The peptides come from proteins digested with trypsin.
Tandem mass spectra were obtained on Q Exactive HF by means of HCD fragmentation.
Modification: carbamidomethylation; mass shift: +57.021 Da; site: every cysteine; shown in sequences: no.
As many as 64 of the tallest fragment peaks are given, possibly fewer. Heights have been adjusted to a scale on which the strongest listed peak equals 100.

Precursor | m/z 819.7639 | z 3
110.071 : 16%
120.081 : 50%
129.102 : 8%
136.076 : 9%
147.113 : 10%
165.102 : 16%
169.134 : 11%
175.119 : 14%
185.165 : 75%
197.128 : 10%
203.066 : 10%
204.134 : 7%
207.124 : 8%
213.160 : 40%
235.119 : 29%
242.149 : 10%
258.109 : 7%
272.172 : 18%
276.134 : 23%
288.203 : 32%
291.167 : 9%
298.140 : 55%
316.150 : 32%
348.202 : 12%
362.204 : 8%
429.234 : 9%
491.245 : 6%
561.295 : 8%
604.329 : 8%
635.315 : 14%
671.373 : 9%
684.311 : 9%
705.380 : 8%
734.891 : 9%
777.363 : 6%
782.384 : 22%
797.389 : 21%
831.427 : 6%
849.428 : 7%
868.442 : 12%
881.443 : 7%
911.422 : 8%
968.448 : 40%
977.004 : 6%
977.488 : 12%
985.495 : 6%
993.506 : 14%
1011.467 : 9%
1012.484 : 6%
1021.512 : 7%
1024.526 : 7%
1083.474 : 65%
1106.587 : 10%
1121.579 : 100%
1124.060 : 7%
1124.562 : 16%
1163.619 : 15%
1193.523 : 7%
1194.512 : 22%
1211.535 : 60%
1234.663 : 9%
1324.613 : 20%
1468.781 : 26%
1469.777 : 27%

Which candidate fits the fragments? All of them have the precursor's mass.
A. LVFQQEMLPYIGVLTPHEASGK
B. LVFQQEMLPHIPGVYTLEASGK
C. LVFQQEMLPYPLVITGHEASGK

Best fit: B
Matched b and y ions by option: 9 for A, 16 for B and 9 for C.

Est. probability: 0.99
Labelled peaks: y1 147.113 | y2 204.134 | y3 291.167 | y4 362.204 | y5 491.245 | y6 604.329 | y7 705.380 | y8 868.442 | y10 1024.526 | y11 1121.579 | y11++ 561.295 | y12 1234.663 | y14 1468.781 | y14++ 734.891 | y18++ 985.495 | b2 213.160 | y1-H2O 129.102 | y18-NH3++ 977.004 | a2 185.165 | LPH internal 348.202 | immonium H 110.071 | immonium F 120.081 | immonium Y 136.076 | y14 isotope 1469.777
Likely co-fragmented peptide: DSLLQDGEFTMDLR/2 at m/z 820.38, with y1 175.119 | b2 203.066 | y2 288.203 | b3 316.150 | b4 429.234 | y5 635.315 | y6 782.384 | y7 911.422 | y8 968.448 | y9 1083.474 | y10 1211.535 | y11 1324.613